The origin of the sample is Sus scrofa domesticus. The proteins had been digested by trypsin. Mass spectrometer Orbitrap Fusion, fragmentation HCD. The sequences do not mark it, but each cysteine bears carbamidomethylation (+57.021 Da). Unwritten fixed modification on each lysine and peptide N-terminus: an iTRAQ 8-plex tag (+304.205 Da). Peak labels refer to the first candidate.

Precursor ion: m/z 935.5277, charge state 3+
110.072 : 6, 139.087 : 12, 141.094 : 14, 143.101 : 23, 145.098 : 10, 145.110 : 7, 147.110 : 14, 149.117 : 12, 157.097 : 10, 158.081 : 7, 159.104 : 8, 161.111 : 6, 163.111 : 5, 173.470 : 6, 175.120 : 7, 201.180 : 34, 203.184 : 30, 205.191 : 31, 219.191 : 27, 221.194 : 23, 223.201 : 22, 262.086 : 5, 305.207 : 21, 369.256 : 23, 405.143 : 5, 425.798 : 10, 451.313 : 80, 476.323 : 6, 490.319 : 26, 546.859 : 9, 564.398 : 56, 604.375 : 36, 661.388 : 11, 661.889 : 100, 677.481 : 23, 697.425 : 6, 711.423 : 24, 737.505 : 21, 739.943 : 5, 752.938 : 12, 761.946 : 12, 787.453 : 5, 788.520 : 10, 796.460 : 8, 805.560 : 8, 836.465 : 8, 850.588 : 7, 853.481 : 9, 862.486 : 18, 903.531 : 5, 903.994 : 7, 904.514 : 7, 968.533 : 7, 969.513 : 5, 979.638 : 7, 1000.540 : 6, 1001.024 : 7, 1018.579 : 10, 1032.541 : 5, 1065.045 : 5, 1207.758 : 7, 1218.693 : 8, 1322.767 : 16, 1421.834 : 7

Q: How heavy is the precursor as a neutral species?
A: (m/z − 1.00728) × 3 = 2803.561 Da.

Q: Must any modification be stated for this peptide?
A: Yes, record oxidation on M11.

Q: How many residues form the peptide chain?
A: 16 residues long.

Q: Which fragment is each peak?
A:
y1	451.313
y2	564.398
y3	677.481
b1	737.505
b1^2	369.256
b2	850.588
b2^2	425.798
b3	979.638
b3^2	490.319
b4^2	546.859
b5	1207.758
b5^2	604.375
b6	1322.767
b6^2	661.889
b7	1421.834
b7^2	711.423
b8^2	761.946
b10^2	862.486
y4-NH3	788.520
y8-CH4SO	1218.693
b8-H2O^2	752.938
b9-H2O^2	796.460
b10-H2O^2	853.481
internal NM[+15.9949]	262.086
internal M[+15.9949]EQ	405.143

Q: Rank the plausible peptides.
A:
1. KLELDDVTSNM[+15.9949]EQIIK - secure

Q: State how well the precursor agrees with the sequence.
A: The computed m/z is 935.5329; the error is therefore -5.6 ppm.

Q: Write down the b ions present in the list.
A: b1, b2, b3, b4, b5, b6, b7, b8 and b10.

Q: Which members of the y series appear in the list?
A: y1, y2 and y3.

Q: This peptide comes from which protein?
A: Myosin-7 (MYH7, P79293), residues 1225 to 1240 (other genes whose proteins hold it: 17).